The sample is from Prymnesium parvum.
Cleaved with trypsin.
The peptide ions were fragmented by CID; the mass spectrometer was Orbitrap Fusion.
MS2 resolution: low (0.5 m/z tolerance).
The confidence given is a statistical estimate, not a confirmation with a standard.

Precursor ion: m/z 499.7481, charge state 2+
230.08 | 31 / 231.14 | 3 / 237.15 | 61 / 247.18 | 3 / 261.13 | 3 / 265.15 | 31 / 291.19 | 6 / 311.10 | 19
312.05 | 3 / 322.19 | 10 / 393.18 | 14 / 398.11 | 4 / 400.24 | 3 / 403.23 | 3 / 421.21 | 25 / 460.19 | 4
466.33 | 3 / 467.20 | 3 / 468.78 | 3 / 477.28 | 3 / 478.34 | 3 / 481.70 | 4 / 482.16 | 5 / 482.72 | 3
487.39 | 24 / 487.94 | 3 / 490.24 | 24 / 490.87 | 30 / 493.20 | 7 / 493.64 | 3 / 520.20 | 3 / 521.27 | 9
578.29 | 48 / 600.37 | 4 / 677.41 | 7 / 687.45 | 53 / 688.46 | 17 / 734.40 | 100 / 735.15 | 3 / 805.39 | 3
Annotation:
237.15	a(2)
247.18	b(2)-H2O
261.13	y(2)
265.15	b(2)
322.19	b(3)
393.18	a(4)
403.23	b(4)-H2O
421.21	b(4)
460.19	b(5)-H2O
478.34	b(5)
490.87	p-H2O²⁺
521.27	y(4)
578.29	y(5)
677.41	y(6)
734.40	y(7)
Putative peptide: TYGVGPYNK
Certainty: 0.99
Modifications: none; Molecular formula: C46H67N11O14; Monoisotopic mass: 997.4869 Da; Matched intensity: 60%; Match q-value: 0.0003; Protein match: AAA+ ATPase domain-containing protein (AB1Y20_010196, A0AB34K2Y4); Protein positions: 32-40; Protein's organism: Prymnesium parvum; Precursor neutral mass: 997.482 Da